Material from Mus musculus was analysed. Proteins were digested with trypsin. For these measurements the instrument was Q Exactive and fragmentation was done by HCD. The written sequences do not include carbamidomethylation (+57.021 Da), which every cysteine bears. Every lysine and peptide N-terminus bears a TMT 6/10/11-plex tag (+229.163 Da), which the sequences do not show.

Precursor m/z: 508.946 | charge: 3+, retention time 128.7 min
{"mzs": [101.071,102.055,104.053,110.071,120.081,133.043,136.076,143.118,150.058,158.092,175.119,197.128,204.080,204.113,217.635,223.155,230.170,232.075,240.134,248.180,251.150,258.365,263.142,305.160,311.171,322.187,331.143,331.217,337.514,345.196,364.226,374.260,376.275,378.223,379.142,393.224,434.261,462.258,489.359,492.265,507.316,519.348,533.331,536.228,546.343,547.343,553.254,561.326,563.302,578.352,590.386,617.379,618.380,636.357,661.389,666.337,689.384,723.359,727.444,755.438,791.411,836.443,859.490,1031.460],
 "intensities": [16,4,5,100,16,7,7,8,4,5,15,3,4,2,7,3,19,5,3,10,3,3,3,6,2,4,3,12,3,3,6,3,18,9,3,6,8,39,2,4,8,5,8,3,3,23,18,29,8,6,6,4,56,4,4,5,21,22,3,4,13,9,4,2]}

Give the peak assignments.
{"175.119": "y1 +R", "322.187": "y2 +F", "393.224": "y3 +A", "553.254": "y4 +C", "666.337": "y5 +I", "723.359": "y6 +G", "836.443": "y7 +L", "331.217": "b1 +T", "462.258": "b2 +M", "561.326": "b3 +V", "689.384": "b4 +Q", "859.490": "b6 +LG", "158.092": "y1-NH3", "305.160": "y2-NH3", "536.228": "y4-NH3", "434.261": "a2", "533.331": "a3", "661.389": "a4", "331.143": "internal GIC", "379.142": "internal CAF", "101.071": "immonium Q", "104.053": "immonium M", "120.081": "immonium F", "133.043": "immonium C(cam)", "230.170": "tag ion"}

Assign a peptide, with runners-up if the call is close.
  TMVQLGICAFR	0.99